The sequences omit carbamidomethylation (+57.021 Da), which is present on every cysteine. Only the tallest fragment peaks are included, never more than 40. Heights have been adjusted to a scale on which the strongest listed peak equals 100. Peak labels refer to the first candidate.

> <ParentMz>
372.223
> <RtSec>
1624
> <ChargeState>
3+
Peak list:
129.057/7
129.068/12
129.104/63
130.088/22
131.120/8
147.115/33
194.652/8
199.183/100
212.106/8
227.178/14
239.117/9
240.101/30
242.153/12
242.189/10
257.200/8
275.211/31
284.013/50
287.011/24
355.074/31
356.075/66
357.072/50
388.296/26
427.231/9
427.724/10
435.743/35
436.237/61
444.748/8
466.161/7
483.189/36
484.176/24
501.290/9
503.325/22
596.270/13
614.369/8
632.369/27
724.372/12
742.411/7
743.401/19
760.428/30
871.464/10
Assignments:
  147.12 y1+ +K
  275.21 y2+ +K
  388.30 y3+ +I
  194.65 y3++
  503.33 y4+ +D
  632.37 y5+ +E
  760.43 y6+ +Q
  444.75 y7++ +Q
  501.29 y8++ +I
  227.18 b2+ +LI
  129.10 y1-H2O+
  130.09 y1-NH3+
  257.20 y2-H2O+
  743.40 y6-NH3+
  871.46 y7-NH3+
  435.74 y7-H2O++
  436.24 y7-NH3++
  199.18 a2+
  242.15 IQ internal
  242.19 IK internal
Top candidate: LIQQEDIKK - confident
Modifications: none; Matched intensity: 57%; Bonds covered: 8 of 8; Residues the ladder does not order: none

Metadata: Organism of origin: Homo sapiens. The protease used was trypsin. Fragmentation | HCD.